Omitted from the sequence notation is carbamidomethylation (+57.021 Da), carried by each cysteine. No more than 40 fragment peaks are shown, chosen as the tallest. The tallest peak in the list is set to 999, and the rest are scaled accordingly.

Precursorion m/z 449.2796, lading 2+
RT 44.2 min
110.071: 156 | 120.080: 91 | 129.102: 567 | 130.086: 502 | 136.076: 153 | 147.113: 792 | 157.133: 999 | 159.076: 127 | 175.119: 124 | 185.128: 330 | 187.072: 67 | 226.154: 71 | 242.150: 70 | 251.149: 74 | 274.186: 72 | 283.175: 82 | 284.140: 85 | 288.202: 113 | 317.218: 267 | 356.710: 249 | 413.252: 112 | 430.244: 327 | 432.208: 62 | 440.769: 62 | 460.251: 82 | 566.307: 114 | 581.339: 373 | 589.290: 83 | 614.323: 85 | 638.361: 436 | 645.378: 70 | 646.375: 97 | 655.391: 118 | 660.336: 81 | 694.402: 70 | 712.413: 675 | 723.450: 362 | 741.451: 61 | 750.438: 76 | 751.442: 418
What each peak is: 147.113 = y1; 317.218 = y3; 741.451 = y7; 581.339 = b5; 638.361 = b6; 751.442 = b7; 129.102 = y1-H2O; 130.086 = y1-NH3; 723.450 = a7; 440.769 = precursor-NH3++
Best candidate: RPLVDGIK
Probability correct: 98%
Next best: none close
Formula: C40H72N12O11 | Precursor error: +0.3 ppm | Bonds covered: 4 of 7 | Precursor neutral mass: 896.545 Da | Residues the ladder does not order: P2-D5
Likely co-fragmented peptide: ALGPKPWK (2+, m/z 448.77): 185.128 = b2; 242.150 = b3; 430.244 = y3; 655.391 = y5; 712.413 = y6

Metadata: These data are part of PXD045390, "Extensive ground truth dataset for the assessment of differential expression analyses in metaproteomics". Cleavage enzyme: trypsin. MS instrument: Orbitrap Exploris 480 | fragmentation: HCD.